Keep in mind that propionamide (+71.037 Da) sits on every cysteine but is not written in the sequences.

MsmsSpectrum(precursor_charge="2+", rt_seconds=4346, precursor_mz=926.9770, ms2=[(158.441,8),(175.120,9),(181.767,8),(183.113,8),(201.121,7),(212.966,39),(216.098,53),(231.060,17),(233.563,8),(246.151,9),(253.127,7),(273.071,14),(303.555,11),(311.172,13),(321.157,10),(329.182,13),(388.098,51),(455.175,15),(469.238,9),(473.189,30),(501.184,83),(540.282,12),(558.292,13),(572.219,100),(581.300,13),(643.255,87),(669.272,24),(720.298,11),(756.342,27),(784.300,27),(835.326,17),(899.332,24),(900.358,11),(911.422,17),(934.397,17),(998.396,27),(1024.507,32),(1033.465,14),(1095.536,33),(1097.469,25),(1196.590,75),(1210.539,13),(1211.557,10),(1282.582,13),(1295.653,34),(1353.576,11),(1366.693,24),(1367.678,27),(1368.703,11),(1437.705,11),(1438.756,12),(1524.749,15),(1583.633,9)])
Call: SQLSAAVTALNSESTFAR [99%]
PTMs: none; Chemical formula: C78H129N23O29; Precursor mass error: +3.7 ppm; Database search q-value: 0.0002
Assigned peaks: 175.12 = y1, 216.10 = b2, 311.17 = b3-H2O, 329.18 = b3, 469.24 = b5-H2O, 540.28 = b6-H2O, 558.29 = b6, 581.30 = y5, 911.42 = y8, 1024.51 = y9, 1095.54 = y10, 1196.59 = y11, 1295.65 = y12, 1366.69 = y13, 1437.71 = y14, 1524.75 = y15

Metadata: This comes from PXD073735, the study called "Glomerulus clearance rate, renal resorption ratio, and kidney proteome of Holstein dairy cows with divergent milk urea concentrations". This sample is of Bos taurus origin. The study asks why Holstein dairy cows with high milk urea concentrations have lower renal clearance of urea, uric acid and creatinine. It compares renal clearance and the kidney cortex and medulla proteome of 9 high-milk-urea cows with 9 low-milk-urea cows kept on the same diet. Sample conditions: strain: German Holstein; material: kidney cortex and medulla; medium: total mixed ration, 15% crude protein. The protease used was trypsin. The data come from Q Exactive HF.